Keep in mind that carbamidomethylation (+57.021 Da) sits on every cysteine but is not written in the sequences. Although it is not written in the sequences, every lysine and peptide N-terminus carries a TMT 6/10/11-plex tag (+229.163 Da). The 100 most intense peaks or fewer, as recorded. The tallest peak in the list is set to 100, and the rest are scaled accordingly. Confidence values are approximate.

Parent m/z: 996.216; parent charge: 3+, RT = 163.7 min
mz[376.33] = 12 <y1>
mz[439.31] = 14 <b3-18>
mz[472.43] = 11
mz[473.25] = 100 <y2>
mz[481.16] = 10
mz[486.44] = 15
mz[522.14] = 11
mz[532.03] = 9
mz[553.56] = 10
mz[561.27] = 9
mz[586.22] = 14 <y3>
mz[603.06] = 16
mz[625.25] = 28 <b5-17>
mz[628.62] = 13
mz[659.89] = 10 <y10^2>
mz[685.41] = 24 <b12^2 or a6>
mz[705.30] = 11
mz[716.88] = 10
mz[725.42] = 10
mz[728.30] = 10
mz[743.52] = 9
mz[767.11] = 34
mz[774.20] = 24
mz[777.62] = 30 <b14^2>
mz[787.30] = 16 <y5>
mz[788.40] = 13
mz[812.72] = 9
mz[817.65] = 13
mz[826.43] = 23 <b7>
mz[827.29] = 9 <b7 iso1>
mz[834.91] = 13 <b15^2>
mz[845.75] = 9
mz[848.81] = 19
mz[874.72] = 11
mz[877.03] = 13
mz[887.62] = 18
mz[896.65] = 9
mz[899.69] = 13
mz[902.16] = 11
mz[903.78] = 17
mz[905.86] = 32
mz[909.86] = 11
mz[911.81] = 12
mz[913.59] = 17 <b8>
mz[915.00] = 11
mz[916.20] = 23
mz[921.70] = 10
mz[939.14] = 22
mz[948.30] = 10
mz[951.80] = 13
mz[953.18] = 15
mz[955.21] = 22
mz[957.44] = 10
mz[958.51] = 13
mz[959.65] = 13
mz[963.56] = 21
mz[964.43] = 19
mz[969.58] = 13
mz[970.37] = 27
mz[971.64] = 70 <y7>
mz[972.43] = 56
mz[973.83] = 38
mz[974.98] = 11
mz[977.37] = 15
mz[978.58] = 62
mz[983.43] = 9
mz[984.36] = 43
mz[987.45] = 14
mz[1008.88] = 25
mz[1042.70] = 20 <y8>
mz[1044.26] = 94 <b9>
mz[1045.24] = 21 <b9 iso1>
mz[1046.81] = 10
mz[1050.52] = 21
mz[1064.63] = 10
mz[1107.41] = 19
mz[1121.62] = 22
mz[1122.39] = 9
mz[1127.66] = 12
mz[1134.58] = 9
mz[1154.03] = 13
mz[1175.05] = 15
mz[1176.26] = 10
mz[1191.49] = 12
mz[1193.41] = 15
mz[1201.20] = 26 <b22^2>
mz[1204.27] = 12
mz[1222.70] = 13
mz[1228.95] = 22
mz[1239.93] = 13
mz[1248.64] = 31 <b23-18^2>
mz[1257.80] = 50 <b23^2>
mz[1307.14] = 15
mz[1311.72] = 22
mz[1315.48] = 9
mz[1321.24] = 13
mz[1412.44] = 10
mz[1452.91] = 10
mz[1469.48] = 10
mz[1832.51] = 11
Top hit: VGAGQALSMPEVLADYLAPSNSIPK (90%)
Molecular formula: C128[13C]8H222N30[15N]2O40S | Bonds covered: 11 of 24 | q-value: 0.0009 | Source protein: Uncharacterized protein (PAPYR_837, A0ABQ8UUL2) | Position in protein: 625-649 | Residues whose order the peaks leave open: V1-L7, P10-A14, Y16-L17, P19-S20, N21-S22

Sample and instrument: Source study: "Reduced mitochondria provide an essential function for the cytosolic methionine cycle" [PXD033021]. Species: Paratrimastix pyriformis. Sample conditions: material: cells; tmt channels: differential centrifugation subcellular fractions (LOPIT). The proteins underwent trypsin digestion. Instrument: Orbitrap Fusion (fragmentation by CID). Expect fragment mass errors of up to 0.5 m/z.